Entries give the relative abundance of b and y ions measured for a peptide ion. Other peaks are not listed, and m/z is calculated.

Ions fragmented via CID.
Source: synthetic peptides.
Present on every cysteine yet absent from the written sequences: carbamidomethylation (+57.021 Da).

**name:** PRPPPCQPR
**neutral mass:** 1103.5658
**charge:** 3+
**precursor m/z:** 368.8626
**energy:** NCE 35
       mass/charge relative abundance         annotation
           136.589                  2               y2++
           175.119                  3                 y1
           176.111                  1               b3++
           200.619                  1               y3++
           224.637                 15               b4++
           254.161                 67                 b2
           272.172                 31                 y2
           273.163                 15               b5++
           280.634                  1               y4++
           329.160                  5               y5++
           351.214                 21                 b3
           353.179                 44               b6++
           377.687                  8               y6++
           400.230                 32                 y3
           417.208                 31               b7++
           426.213                100               y7++
           448.267                  2                 b4
           504.264                  7               y8++
           545.319                  1                 b5
           560.261                 21                 y4
           657.314                 10                 y5
           705.350                  2                 b6
           754.366                  1                 y6
           833.409                  1                 b7
           851.419                  1                 y7

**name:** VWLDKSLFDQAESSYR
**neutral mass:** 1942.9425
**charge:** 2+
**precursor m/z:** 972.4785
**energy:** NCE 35
       mass/charge relative abundance         annotation
           286.155                  6                 b2
           338.182                  2                 y2
           399.239                  4                 b3
           425.214                  4                 y3
           478.209                  1               y8++
           495.276                  1               b8++
           512.246                 20                 y4
           514.266                  9                 b4
           551.744                  1               y9++
           608.286                  1              y10++
           641.289                 12                 y5
           642.361                  9                 b5
           652.338                  1              b11++
           712.326                 17                 y6
           715.849                 25              y12++
           729.393                 14                 b6
           760.375                  1              b13++
           773.363                 17              y13++
           829.905                 42              y14++
           840.385                 67                 y7
           842.477                 15                 b7
           885.423                  1              b15++
           922.944                 21              y15++
           955.412                 46                 y8
           989.545                  9                 b8
          1102.480                 69                 y9
          1104.572                 37                 b9
          1215.564                 48                y10
          1232.631                  4                b10
          1302.596                100                y11
          1303.668                 56                b11
          1430.691                 17                y12
          1432.711                 10                b12
          1519.743                  2                b13
          1545.718                 16                y13
          1606.775                  1                b14
          1658.802                  8                y14
          1769.838                  2                b15
          1844.881                  1                y15

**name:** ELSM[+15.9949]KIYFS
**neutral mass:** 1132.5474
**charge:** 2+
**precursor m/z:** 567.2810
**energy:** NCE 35
       mass/charge relative abundance         annotation
           243.134                  7                 b2
           253.118                 59                 y2
           303.152                  1               b5++
           329.184                  2               y5++
           330.166                  2                 b3
           402.702                  2               y6++
           416.182                 23                 y3
           441.225                 14               b7++
           446.218                 37               y7++
           477.201                  4                 b4
           502.760                  5               y8++
           514.760                100               b8++
           529.266                  6                 y4
           605.296                  3                 b5
           657.361                 14                 y5
           718.380                 21                 b6
           804.396                  7                 y6
           881.444                 47                 b7
           891.428                 37                 y7
          1004.512                  1                 y8
          1028.512                 13                 b8

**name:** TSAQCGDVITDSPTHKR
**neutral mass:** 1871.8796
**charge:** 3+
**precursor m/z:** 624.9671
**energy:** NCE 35
       mass/charge relative abundance         annotation
           175.119                  1                 y1
           189.087                  3                 b2
           220.640                  1               y3++
           260.124                  1                 b3
           271.164                  1               y4++
           303.214                  1                 y2
           319.690                  1               y5++
           363.206                  5               y6++
           388.183                  5                 b4
           420.720                  1               y7++
           440.273                  1                 y3
           471.244                  5               y8++
           527.786                  3               y9++
           541.320                  1                 y4
           548.213                  3                 b5
           577.320                  4              y10++
           634.833                  2              y11++
           638.373                  2                 y5
           663.344                 39              y12++
           720.262                  2                 b7
           725.405                  6                 y6
           743.359                100              y13++
           807.389                 52              y14++
           819.330                  3                 b8
           840.432                  2                 y7
           842.907                 97              y15++
           849.891                  3              b16++
           886.423                  8              y16++
           932.414                  1                 b9
           941.480                  2                 y8
          1033.462                  1                b10
          1054.564                  1                 y9
          1148.489                  1                b11
          1153.632                  1                y10
          1235.521                  1                b12
          1268.659                  1                y11
          1325.681                  1                y12

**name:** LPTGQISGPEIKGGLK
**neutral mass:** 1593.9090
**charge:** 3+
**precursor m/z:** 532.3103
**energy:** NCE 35
       mass/charge relative abundance         annotation
           159.113                  1               y3++
           211.144                  8                 b2
           251.671                  1               y5++
           260.197                  1                 y2
           308.213                  9               y6++
           312.192                  2                 b3
           317.218                  1                 y3
           369.213                  1                 b4
           374.240                  6                 y4
           421.261                  9               y8++
           449.771                 12               y9++
           493.287                 17              y10++
           497.272                  5                 b5
           502.335                  5                 y5
           549.830                  6              y11++
           610.356                  3                 b6
           611.346                  1              b12++
           613.859                  6              y12++
           615.419                  4                 y6
           642.370                 30              y13++
           668.367                  1              b14++
           692.893                100              y14++
           724.909                  2              b15++
           741.420                 58              y15++
           744.461                  1                 y7
           754.409                 17                 b8
           841.514                  2                 y8
           851.462                  1                 b9
           898.536                  4                 y9
           980.505                  5                b10
           985.568                  3                y10
          1093.589                  2                b11
          1098.652                  1                y11
          1221.684                  1                b12
          1283.732                  1                y13
          1335.727                  1                b14

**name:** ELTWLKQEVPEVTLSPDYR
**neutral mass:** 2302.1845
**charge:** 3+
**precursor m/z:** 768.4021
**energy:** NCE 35
       mass/charge relative abundance         annotation
           227.108                  3               y3++
           243.134                  3                 b2
           275.635                  1               y4++
           319.151                  1               y5++
           338.182                 14                 y2
           344.182                  1                 b3
           375.693                  2               y6++
           386.224                  1               b6++
           426.217                  4               y7++
           450.253                  1               b7++
           453.209                  4                 y3
           530.261                  2                 b4
           540.272                  8               y9++
           550.262                 34                 y4
           564.308                  9               b9++
           588.798                 72              y10++
           612.835                  6              b10++
           637.294                 75                 y5
           638.333                 38              y11++
           643.345                  9                 b5
           677.356                  9              b11++
           702.854                 11              y12++
           726.890                 19              b12++
           750.378                100                 y6
           771.440                  1                 b6
           777.414                  5              b13++
           833.956                 12              b14++
           851.426                 26                 y7
           877.472                 49              b15++
           887.473                  5              y15++
           899.499                  5                 b7
           925.999                  6              b16++
           950.494                 16                 y8
           980.512                  8              y16++
           983.512                  3              b17++
          1028.541                  8                 b8
          1079.537                  6                 y9
          1087.578                  4              y18++
          1127.609                 41                 b9
          1176.589                 13                y10
          1224.662                  2                b10
          1275.658                  4                y11
          1353.705                  1                b11
          1404.701                  1                y12
          1452.773                  1                b12

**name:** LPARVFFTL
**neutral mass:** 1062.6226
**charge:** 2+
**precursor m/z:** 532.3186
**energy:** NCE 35
       mass/charge relative abundance         annotation
           211.144                  4                 b2
           233.150                 42                 y2
           269.179                  1               b5++
           282.181                  1                 b3
           342.713                  2               b6++
           380.218                 22                 y3
           416.247                  9               b7++
           427.250                  1               y7++
           438.282                 15                 b4
           466.771                100               b8++
           475.777                 96               y8++
           527.286                  1                 y4
           537.351                 11                 b5
           626.355                  3                 y5
           684.419                 64                 b6
           782.456                  3                 y6
           831.488                 83                 b7
           853.493                 19                 y7
           932.535                 31                 b8
           950.546                 13                 y8

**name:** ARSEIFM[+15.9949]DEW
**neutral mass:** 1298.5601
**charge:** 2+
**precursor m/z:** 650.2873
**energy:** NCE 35
       mass/charge relative abundance         annotation
           205.097                 25                 y1
           228.146                  3                 b2
           315.178                  2                 b3
           334.140                  3                 y2
           426.208                  4               b7++
           444.220                 14                 b4
           449.167                 10                 y3
           483.721                  9               b8++
           548.242                 67               b9++
           557.304                100                 b5
           596.202                 23                 y4
           614.769                  3               y9++